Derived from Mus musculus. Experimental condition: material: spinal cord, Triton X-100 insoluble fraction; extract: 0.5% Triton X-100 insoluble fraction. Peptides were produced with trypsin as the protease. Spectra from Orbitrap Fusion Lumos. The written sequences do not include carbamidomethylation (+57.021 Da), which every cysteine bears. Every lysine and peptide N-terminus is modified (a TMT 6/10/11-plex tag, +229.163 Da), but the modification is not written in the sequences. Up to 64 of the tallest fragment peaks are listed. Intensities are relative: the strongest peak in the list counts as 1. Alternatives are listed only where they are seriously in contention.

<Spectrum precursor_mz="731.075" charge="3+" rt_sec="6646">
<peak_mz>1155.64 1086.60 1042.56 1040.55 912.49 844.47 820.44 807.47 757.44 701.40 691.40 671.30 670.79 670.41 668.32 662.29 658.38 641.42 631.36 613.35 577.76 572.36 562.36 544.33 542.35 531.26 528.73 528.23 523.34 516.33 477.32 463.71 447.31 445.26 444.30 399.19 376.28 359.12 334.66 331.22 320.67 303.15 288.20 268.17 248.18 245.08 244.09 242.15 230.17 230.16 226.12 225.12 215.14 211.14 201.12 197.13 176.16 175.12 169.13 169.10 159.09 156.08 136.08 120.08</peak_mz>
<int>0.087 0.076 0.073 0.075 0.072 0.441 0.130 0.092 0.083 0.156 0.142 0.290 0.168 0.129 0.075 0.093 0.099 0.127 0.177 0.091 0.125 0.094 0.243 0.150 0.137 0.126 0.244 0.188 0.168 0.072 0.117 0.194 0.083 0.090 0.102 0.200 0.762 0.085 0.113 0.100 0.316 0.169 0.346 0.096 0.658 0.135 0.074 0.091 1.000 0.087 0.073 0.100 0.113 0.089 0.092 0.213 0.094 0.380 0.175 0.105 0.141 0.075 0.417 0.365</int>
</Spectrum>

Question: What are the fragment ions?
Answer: 376.28 = y1 +K; 562.36 = y2 +W; 691.40 = y3 +E; 820.44 = y4 +E; 445.26 = b2 +NT; 544.33 = b3 +V; 631.36 = b4 +S; 844.47 = b6 +VN; 1086.60 = b8 +LE; 613.35 = b4-H2O; 516.33 = a3; 159.09 = imm. W; 230.17 = whole tag

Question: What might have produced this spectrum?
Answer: NTVSVNLELTAEEWK, probability 98%